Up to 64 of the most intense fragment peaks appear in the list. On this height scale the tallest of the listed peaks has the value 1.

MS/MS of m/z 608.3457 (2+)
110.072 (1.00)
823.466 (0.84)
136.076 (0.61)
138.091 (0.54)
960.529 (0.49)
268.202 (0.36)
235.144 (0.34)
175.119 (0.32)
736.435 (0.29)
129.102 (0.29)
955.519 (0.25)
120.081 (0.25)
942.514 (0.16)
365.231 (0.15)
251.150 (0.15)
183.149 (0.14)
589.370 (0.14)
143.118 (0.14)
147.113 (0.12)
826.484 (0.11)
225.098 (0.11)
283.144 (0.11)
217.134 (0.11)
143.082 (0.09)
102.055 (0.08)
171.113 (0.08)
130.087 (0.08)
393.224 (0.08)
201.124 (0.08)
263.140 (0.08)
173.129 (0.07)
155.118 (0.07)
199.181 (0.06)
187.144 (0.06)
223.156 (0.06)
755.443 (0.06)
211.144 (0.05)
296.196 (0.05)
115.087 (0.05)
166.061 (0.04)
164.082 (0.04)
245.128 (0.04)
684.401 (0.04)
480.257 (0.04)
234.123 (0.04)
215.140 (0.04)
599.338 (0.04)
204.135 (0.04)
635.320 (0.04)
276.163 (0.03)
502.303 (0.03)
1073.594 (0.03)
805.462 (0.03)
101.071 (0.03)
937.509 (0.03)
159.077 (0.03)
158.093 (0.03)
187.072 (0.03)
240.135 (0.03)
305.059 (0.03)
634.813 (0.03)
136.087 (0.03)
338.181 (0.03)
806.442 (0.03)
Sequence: AALHSFSLTLR, probability 99%
PTMs: none
Formula: C55H90N16O15
Share of listed intensity explained: 52%
Backbone bonds with an ion: 6 of 10
Taxon: Bacillus subtilis
Fragment matches: Imm-H = 110.072 | a2 = 115.087 | Imm-F = 120.081 | b2 = 143.082 | y1-NH3 = 158.093 | int SL-CO = 173.129 | y1 = 175.119 | int LT-CO = 187.144 | int SL = 201.124 | int LT = 215.140 | int LH-CO = 223.156 | int HS = 225.098 | int LH = 251.150 | int LHS = 338.181 | a4 = 365.231 | b4 = 393.224 | b5 = 480.257 | y5 = 589.370 | p-H2O^2 = 599.338 | y6 = 736.435 | y7-H2O = 805.462 | y7-NH3 = 806.442 | y7 = 823.466 | y8-H2O = 942.514 | y8 = 960.529

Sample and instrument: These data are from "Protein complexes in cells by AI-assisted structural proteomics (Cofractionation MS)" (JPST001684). The sample comes from Bacillus subtilis subsp. subtilis str. 168. Conditions of this sample: strain: 168. Digestion enzyme: trypsin. Which instrument? Q Exactive.